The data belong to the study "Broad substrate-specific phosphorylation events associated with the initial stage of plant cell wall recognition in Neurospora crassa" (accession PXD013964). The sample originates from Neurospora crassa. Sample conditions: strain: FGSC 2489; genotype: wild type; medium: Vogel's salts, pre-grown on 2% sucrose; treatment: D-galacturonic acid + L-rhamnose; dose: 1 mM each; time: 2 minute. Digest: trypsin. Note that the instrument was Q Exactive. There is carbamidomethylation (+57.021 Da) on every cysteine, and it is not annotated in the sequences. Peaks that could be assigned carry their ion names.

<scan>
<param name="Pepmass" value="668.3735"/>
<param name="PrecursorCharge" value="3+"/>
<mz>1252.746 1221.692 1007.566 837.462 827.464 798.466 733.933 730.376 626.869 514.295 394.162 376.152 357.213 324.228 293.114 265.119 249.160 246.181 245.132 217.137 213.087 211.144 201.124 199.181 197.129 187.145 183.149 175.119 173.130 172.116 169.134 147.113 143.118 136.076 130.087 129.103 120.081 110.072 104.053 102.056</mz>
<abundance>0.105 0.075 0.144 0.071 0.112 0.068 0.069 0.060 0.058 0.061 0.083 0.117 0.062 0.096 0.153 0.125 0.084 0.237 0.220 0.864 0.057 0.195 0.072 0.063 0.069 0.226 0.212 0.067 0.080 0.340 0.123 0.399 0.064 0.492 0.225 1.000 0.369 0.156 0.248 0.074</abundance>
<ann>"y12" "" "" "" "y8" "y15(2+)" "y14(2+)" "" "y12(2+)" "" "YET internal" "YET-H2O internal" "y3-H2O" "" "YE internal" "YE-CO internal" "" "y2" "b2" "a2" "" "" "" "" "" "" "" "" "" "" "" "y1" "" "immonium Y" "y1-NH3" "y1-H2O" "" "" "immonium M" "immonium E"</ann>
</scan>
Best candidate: MLYETIGIVRPGNIAEVK, 0.90
Formula: C90H151N23O26S
Calculated monoisotopic mass: 2002.0921 Da
Precursor error: +3.3 ppm
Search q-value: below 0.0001
Order not shown by the fragments: M1-L2, T5-I6, G7-R10, P11-E16